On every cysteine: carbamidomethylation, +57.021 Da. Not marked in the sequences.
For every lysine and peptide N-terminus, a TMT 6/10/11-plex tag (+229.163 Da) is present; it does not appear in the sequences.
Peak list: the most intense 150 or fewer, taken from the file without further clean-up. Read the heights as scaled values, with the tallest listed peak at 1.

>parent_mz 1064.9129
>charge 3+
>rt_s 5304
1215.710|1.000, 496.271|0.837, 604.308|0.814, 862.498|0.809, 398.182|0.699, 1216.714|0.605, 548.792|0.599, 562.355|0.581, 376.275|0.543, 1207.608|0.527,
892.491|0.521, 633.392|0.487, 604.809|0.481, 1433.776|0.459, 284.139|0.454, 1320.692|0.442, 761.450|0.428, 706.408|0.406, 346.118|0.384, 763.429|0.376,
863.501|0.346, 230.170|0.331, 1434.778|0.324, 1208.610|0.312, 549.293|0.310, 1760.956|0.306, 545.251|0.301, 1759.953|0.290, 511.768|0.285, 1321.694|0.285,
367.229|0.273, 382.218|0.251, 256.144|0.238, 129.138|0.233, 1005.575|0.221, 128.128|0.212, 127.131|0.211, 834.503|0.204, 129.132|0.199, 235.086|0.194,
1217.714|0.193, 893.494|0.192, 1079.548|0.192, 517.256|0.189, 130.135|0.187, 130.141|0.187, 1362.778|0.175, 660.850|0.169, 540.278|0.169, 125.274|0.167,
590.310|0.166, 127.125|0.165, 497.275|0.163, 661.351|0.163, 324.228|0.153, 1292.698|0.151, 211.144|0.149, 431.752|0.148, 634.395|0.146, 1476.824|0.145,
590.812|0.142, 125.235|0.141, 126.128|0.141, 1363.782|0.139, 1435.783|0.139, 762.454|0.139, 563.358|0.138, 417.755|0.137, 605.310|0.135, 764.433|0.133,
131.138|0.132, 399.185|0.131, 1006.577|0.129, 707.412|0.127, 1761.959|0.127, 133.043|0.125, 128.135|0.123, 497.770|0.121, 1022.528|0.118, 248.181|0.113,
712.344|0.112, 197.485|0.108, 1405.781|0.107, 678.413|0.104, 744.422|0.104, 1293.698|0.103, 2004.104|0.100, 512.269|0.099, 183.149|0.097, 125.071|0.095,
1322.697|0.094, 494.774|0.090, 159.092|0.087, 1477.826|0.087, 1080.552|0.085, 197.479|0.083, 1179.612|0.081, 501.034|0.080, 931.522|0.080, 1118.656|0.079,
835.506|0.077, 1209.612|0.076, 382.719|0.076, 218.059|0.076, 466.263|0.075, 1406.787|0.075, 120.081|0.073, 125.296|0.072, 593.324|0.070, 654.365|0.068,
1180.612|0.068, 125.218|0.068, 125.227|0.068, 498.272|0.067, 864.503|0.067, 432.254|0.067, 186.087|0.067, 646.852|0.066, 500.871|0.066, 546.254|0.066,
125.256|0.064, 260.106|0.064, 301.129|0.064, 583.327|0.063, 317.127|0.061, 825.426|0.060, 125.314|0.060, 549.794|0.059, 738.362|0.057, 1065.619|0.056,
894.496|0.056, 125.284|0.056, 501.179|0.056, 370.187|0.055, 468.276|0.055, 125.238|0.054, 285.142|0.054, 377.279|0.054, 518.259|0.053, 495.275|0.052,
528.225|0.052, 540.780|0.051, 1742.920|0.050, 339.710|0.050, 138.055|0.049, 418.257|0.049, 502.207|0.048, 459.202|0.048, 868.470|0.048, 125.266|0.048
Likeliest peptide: HEPIGVCGQIIPWNFPLLMQAWK [near certain]
PTMs: only the fixed ones
Formula: C145[13C]8H232N34[15N]2O34S2
Error: -0.4 ppm
Intensity explained: 84%
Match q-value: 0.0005
Protein's organism: Gadus morhua
Peaks accounted for: y8 (1215.71) | b2 (496.27) | b9^2+ (604.31) | b6 (862.50) | int(PWN) (398.18) | y8 isotope (1216.71) | y2 (562.36) | y1 (376.28) | b9 (1207.61) | y5 (892.49) | y3 (633.39) | b9^2+ isotope (604.81) | b11 (1433.78) | int(PW) (284.14) | b10 (1320.69) | y4 (761.45) | b4 (706.41) | int(CGQ) (346.12) | b5 (763.43) | b6 isotope (863.50) | cleaved tag (230.17) | b11 isotope (1434.78) | b9 isotope (1208.61) | y12 isotope (1760.96) | int(PWNF) (545.25) | y12 (1759.95) | b7^2+ (511.77) | b10 isotope (1321.69) | b1 (367.23) | b5^2+ (382.22) | int(PW-28) (256.14) | reporter (129.14) | y6 (1005.58) | reporter (128.13) | reporter (127.13) | a6 (834.50) | reporter (129.13) | y8 2nd isotope (1217.71) | y5 isotope (893.49) | b8 (1079.55) | reporter (130.14) | reporter (130.14) | y9 (1362.78) | b10^2+ (660.85) | b8^2+ (540.28) | reporter (127.13) | b2 isotope (497.28) | b10^2+ isotope (661.35) | int(IIP) (324.23) | a10 (1292.70) | int(PI) (211.14) | b6^2+ (431.75) | y3 isotope (634.40) | y10 (1476.82) | reporter (126.13) | y9 isotope (1363.78) | b11 2nd isotope (1435.78) | y4 isotope (762.45) | y2 isotope (563.36) | b9^2+ 2nd isotope (605.31) | b5 isotope (764.43) | reporter (131.14) | int(PWN) isotope (399.19) | y6 isotope (1006.58) | b4 isotope (707.41) | y12 2nd isotope (1761.96) | C(cam) immonium (133.04) | reporter (128.14) | b7 (1022.53) | a11 (1405.78) | a4 (678.41) | y4-17 (744.42) | a10 isotope (1293.70) | b7^2+ isotope (512.27) | int(PI-28) (183.15) | b10 2nd isotope (1322.70) | y6-17^2+ (494.77) | W immonium (159.09) | y10 isotope (1477.83) | b8 isotope (1080.55) | a9 (1179.61) | y7 (1118.66) | a6 isotope (835.51) | b9 2nd isotope (1209.61) | b5^2+ isotope (382.72) | int(CG) (218.06) | a11 isotope (1406.79) | F immonium (120.08) | b3 (593.32) | int(PLLMQA) (654.37) | a9 isotope (1180.61) | b6 2nd isotope (864.50) | b6^2+ isotope (432.25) | int(GQ) (186.09) | int(PWNF) isotope (546.25) | int(VC) (260.11) | int(WN) (301.13) | int(PLLMQ) (583.33) | int(GVC) (317.13) | y5 2nd isotope (894.50) | a2 (468.28) | int(PW) isotope (285.14) | y1 isotope (377.28) | y6-17^2+ isotope (495.28) | b8^2+ isotope (540.78) | y12-17 (1742.92) | int(CGQI) (459.20)

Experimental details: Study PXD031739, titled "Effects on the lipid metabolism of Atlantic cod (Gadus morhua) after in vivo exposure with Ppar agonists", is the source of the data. The origin of the sample is Gadus morhua. Conditions of this sample: material: liver. Cleaved with trypsin. Instrument = Q Exactive; fragmentation = HCD.